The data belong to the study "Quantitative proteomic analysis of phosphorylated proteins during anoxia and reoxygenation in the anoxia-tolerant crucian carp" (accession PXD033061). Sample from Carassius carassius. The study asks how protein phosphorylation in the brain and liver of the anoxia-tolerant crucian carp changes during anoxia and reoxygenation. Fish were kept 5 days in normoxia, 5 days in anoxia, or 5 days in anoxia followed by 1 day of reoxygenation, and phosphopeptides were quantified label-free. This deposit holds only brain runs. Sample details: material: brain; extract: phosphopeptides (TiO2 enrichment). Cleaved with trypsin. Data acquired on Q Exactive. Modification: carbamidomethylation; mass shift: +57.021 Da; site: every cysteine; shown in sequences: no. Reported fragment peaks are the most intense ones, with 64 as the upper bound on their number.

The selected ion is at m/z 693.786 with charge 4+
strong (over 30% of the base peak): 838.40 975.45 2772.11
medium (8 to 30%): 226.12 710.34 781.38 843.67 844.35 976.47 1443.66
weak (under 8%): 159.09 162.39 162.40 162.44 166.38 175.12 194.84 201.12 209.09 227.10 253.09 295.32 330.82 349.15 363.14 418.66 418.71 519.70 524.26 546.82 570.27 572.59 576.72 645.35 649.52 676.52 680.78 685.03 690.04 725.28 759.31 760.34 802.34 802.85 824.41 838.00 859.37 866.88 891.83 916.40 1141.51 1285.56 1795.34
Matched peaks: y_1 175.12, y_3 524.26, y_4 710.34, y_5 781.38, y_6 838.40, y_7 975.45, y_11 1443.66, y_12++ 802.34, y_13++ 859.37, y_14++ 916.40, y_20+++ 843.67, b_6 725.28, b_6++ 363.14, b_2-H2O 226.12, b_2-NH3 227.10, b_9-NH3++ 519.70, b_10-NH3++ 576.72, precursor 2772.11, DH internal 253.09, immonium W 159.09
Interpretation: DKDNDHSENNCASFYHGAWWYR
Reliability: secure, 99%
Not ruled out: none in contention
Modifications: only the fixed ones; Formula: C121H158N36O39S; Theoretical neutral mass: 2771.1208 Da; Stretches of unproven order: D1-K2, D3-H6, S7-E8, A12-Y15, W20-Y21